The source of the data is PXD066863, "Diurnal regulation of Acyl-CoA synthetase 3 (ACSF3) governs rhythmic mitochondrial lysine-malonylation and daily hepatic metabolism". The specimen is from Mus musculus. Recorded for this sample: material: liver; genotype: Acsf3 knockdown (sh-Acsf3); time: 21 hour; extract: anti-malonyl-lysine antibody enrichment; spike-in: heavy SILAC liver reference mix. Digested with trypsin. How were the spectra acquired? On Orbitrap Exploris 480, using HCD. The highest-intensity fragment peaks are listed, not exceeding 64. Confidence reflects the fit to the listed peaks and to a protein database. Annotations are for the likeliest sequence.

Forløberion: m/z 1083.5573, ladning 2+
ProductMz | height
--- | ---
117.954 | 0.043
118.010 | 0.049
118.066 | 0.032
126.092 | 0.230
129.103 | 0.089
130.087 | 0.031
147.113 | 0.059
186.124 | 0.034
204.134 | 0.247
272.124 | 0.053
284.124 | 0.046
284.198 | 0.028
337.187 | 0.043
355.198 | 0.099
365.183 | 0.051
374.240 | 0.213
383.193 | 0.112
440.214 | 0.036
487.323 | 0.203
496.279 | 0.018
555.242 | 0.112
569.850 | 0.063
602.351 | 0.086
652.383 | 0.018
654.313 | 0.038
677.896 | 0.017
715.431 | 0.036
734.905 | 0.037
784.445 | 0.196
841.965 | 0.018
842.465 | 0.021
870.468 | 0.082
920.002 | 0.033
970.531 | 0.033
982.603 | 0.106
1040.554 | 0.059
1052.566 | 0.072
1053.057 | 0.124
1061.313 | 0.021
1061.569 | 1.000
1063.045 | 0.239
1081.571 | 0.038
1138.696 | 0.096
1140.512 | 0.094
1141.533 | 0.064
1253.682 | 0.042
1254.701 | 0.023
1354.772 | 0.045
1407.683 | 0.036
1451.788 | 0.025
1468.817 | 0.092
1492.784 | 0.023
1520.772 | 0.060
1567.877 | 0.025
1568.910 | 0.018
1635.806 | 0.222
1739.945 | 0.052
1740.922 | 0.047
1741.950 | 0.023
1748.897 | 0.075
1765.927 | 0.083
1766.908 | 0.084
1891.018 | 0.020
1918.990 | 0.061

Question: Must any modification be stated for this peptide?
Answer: Yes. Mods: cyclisation to pyroglutamate on the N-terminus and malonylation on K18.

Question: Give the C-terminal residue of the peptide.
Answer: Lysine (K).

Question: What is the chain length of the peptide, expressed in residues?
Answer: A total of 20 residues.

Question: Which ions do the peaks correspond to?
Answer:
m/z 147.11: y1 +K
m/z 204.13: y2 +G
m/z 284.12: b3 +[Gln->pyro-Glu]-QAT
m/z 383.19: b4 +V
m/z 440.21: b5 +G
m/z 555.24: b6 +D
m/z 654.31: b7 +V
m/z 1407.68: b14
m/z 1520.77: b15 +L
m/z 1635.81: b16 +D
m/z 1748.90: b17 +L
m/z 129.10: y1-H2O
m/z 130.09: y1-NH3
m/z 186.12: y2-H2O
m/z 1766.91: y16-NH3
m/z 365.18: b4-H2O
m/z 355.20: a4
m/z 1492.78: a15
m/z 272.12: internal VGD
m/z 284.20: internal GLL
m/z 496.28: internal PGLLD

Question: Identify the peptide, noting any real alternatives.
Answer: [Gln->pyro-Glu]-QATVGDVNTDRPGLLDLK[Malonyl]GK
Confidence: 0.99
Close rivals: none